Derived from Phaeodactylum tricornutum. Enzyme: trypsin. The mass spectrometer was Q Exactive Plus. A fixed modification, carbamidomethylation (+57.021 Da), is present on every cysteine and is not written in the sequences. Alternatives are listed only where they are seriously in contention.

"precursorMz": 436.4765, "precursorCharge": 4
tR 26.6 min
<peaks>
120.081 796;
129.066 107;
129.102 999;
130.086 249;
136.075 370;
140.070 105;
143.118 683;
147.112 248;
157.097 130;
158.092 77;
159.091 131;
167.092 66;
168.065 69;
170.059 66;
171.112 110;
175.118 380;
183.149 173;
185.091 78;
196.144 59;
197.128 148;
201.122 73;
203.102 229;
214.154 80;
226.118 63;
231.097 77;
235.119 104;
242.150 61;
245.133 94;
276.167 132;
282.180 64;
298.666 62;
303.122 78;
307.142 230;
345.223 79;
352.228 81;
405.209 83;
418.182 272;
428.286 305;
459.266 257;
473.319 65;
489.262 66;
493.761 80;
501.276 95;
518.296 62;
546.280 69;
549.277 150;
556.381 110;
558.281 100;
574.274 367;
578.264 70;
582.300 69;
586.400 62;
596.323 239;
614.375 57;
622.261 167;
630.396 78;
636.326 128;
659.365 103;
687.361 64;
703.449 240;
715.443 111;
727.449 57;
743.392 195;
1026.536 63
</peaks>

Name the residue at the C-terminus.
Arginine, symbol R.

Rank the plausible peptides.
TEQLGVEDKFHNAVR - 99%

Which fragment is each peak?
imm(F) (120.081); y1-NH3 (158.092); y1 (175.118); a2 (203.102); b2 (231.097); y5^2 (298.666); y3 (345.223); y4 (459.266); y8^2 (493.761); y9-H2O^2 (549.277); y9^2 (558.281); y5 (596.323); y11^2 (636.326); y6 (743.392)

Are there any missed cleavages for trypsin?
1 (after K9).